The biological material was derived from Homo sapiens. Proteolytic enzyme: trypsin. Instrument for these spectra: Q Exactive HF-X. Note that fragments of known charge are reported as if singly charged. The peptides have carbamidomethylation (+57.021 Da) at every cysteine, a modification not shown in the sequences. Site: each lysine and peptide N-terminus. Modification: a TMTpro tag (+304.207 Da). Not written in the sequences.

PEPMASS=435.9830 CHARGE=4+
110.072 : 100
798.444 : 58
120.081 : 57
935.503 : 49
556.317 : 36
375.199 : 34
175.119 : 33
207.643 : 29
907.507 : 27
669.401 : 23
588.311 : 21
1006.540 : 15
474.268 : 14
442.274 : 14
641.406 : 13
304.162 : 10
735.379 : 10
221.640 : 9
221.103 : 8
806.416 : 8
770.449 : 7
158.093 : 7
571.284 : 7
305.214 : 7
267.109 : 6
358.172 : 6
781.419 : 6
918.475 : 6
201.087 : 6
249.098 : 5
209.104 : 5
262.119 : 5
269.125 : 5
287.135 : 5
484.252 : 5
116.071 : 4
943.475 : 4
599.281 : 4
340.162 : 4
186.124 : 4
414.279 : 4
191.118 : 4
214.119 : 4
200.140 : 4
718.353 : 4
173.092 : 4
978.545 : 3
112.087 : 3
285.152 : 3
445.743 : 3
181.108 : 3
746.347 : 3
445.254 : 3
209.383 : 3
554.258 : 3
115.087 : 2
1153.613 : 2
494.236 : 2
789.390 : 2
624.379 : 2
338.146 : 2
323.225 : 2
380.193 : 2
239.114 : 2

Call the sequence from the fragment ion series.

A neutral mass of 1739.903 Da follows from the precursor at m/z 435.9830 with charge 4+.

y series, C-terminal residue first, counted from water plus a proton (19.018):
y1 175.119: +156.101 = R
y2 304.162: +129.043 = E
y3 375.199: +71.037 = A
y4 474.268: +99.069 = V
y5 588.311: +114.043 = N
y6 735.379: +147.068 = F
y7 806.416: +71.037 = A
y8 943.475: +137.059 = H
MH+ minus the last y ion: 797.44 = residues left unassigned

b series (read from the N-terminus; start 1.007, a proton):
b1 442.274: +441.267 = H with the terminal +304.21
b2 556.317: +114.043 = N
b3 669.401: +113.084 = L/I
b4 798.444: +129.043 = E
b5 935.503: +137.059 = H
b6 1006.540: +71.037 = A
b7 1153.613: +147.073 = F

Matched peptide: HNLEHAFNVAER. Calculated mass: 1739.903 Da. The ladders do not distinguish L from I.

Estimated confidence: very strong, 99%
Fragment assignments: 110.072 immonium H, 112.087 immonium R-NH3, 120.081 immonium F, 158.093 y1-NH3, 173.092 int AE-CO, 175.119 y1, 181.108 int HA-CO, 186.124 int NV-CO, 201.087 int AE, 209.104 int HA, 214.119 int NV, 221.640 b1^2, 239.114 int EH-CO, 249.098 int EH-H2O, 262.119 int FN, 267.109 int EH, 287.135 y2-NH3, 304.162 y2, 305.214 whole tag, 338.146 int EHA, 375.199 y3, 380.193 int LEH, 414.279 a1, 442.274 b1, 474.268 y4, 494.236 int NLEH, 556.317 b2, 571.284 y5-NH3, 588.311 y5, 641.406 a3, 669.401 b3, 718.353 y6-NH3, 735.379 y6, 770.449 a4, 781.419 b4-NH3, 789.390 y7-NH3, 798.444 b4, 806.416 y7, 907.507 a5, 918.475 b5-NH3, 935.503 b5, 943.475 y8, 978.545 a6, 1006.540 b6, 1153.613 b7